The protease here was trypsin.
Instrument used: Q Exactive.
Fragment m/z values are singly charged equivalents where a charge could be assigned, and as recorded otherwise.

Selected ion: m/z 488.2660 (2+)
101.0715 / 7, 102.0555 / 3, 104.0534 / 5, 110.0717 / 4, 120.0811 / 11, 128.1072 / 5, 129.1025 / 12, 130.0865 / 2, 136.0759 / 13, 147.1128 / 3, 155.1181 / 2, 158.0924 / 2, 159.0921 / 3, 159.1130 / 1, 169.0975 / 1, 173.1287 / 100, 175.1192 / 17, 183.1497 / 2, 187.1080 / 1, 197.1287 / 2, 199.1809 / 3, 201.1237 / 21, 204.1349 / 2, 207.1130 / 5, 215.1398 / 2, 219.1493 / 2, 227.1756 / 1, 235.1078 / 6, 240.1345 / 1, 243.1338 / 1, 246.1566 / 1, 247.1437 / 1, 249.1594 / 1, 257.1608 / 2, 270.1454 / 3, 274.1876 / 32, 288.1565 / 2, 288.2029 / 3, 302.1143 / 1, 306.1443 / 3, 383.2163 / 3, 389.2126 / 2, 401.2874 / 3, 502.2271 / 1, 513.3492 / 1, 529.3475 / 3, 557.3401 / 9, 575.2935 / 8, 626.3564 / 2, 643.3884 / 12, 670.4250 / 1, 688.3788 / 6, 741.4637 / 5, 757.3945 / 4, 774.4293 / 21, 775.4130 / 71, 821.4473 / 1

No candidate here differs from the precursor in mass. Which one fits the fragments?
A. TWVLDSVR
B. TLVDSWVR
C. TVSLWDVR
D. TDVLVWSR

C, i.e. TVSLWDVR.

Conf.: near certain
Fragment ions: 158.09 = y1-NH3, 159.09 = immonium W, 159.11 = int. VS-CO, 169.10 = int. VS-H2O, 173.13 = a2, 175.12 = y1, 187.11 = int. VS, 201.12 = b2, 257.16 = y2-NH3, 270.15 = b3-H2O, 274.19 = y2, 288.16 = b3, 302.11 = int. WD, 389.21 = y3, 502.23 = int. SLWD, 575.29 = y4, 688.38 = y5, 757.39 = y6-H2O, 775.41 = y6